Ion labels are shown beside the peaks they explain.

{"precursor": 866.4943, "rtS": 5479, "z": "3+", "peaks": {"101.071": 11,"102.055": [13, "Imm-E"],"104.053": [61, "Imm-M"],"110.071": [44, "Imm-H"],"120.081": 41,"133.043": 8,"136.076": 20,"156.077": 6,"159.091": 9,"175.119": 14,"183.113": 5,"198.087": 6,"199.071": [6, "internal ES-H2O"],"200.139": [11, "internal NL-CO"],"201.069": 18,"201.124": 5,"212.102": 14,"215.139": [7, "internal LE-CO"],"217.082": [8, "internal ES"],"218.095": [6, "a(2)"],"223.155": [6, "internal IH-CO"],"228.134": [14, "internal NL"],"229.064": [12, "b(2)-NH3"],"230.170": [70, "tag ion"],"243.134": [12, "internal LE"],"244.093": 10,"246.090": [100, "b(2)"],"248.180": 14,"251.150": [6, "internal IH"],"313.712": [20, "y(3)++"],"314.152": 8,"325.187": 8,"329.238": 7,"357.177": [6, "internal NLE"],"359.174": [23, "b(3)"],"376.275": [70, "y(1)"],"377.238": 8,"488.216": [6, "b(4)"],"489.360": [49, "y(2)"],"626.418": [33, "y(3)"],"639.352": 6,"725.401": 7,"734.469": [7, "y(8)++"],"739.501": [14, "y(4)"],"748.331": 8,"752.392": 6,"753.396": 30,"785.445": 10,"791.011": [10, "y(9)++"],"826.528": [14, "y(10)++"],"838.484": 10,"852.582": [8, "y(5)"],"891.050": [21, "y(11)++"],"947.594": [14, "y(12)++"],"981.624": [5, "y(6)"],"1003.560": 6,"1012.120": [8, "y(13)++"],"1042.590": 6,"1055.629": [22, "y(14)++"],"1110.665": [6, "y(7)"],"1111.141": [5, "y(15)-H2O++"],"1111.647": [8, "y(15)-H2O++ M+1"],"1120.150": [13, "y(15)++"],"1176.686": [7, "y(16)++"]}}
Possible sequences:
1) MNLESEIEALK[TMT6plex]EELIHLK[TMT6plex] 99%
Modified residues: a TMT 6/10/11-plex tag on K11 and a TMT 6/10/11-plex tag on K18; Chemical formula: C110[13C]8H199N25[15N]2O35S; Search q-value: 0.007; Precursor neutral mass: 2596.461 Da; Order not fixed by the main ion series: M1-N2

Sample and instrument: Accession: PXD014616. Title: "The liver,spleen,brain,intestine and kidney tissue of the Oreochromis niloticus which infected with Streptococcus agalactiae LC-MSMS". In terms of species, the sample is from Oreochromis niloticus niloticus. The sample: fraction: 10. The sample was digested using trypsin. The instrument in this experiment was Q Exactive; ions were fragmented by HCD.